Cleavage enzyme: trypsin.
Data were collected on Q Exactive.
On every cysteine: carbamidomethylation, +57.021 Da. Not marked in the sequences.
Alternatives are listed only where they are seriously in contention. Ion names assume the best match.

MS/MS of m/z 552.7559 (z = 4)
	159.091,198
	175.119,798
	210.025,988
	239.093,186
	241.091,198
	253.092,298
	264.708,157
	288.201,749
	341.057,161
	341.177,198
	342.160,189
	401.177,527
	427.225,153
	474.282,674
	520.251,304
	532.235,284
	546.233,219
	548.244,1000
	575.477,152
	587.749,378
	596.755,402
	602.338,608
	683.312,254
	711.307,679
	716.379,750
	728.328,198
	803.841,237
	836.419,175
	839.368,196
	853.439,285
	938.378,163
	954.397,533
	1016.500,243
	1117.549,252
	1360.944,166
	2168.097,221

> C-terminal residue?
That is arginine (R).

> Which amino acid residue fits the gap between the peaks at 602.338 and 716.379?
Gap 114.041: asparagine (N), residue mass 114.043.

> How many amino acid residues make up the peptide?
Its length is 16 residues.

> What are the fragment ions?
175.119: y1 +R
288.201: y2 +I
474.282: y3 +W
602.338: y4 +Q
716.379: y5 +N
853.439: y6 +H
427.225: y6 2+
1016.500: y7 +Y
1117.549: y8 +T
401.177: b3 +ERD
548.244: b4 +F
711.307: b5 +Y
839.368: b6 +Q
954.397: b7 +D
546.233: b8 2+ +H
596.755: b9 2+ +T
803.841: b12 2+ +YHN
836.419: y6-NH3
587.749: b9-H2O 2+
520.251: a4
683.312: a5
253.092: int DH
159.091: imm W

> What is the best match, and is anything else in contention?
ERDFYQDHTYHNQWIR
Estimated confidence: 0.95
Other contenders: nothing close

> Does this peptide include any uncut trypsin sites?
Number missed: 1, directly after R2.